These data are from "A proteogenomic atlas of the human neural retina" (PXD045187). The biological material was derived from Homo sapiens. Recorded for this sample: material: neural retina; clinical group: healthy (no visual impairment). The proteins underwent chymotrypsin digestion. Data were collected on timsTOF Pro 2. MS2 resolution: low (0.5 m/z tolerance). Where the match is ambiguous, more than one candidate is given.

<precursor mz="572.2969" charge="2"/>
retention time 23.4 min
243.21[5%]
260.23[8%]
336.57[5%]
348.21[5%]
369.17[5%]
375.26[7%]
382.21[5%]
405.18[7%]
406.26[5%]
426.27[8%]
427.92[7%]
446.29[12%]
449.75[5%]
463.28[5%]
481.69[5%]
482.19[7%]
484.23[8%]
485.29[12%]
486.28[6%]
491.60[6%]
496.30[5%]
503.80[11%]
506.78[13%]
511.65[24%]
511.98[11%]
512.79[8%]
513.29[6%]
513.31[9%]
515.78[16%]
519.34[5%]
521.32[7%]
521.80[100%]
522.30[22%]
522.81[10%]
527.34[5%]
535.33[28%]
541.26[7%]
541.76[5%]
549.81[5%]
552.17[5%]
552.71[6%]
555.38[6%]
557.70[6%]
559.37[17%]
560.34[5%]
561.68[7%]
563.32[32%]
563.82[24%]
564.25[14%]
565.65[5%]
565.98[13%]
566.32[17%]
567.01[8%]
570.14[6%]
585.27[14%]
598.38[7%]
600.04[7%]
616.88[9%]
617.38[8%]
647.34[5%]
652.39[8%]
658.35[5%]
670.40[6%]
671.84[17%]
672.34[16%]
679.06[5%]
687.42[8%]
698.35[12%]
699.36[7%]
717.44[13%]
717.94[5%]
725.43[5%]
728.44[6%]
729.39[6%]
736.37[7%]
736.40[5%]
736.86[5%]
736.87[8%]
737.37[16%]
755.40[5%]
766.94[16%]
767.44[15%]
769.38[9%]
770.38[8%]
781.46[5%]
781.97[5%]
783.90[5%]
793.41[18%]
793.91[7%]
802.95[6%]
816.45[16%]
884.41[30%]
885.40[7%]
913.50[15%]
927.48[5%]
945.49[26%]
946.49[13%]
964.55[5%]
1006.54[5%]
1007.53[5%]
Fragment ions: 243.21 y2-NH3, 260.23 y2, 375.26 y3, 446.29 y4, 521.80 y9++, 559.37 y5, 560.34 y5 iso1, 563.32 parent-H2O++, 585.27 b5, 687.42 y6, 698.35 b6, 699.36 b6 iso1, 769.38 b7, 816.45 y7, 884.41 b8, 885.40 b8 iso1, 927.48 y8-H2O, 945.49 y8, 946.49 y8 iso1
Suggested sequence: TPEEQLADKL (99%)
Modified residues: none
Elemental formula: C49H82N12O19
Theoretical neutral mass: 1142.5819 Da
Matched intensity: 32%
Protein: Eukaryotic translation initiation factor 3 subunit J (EIF3J, O75822)
Protein positions: 109-118
Precursor neutral mass: 1142.579 Da
Residues whose order the peaks leave open: K9-L10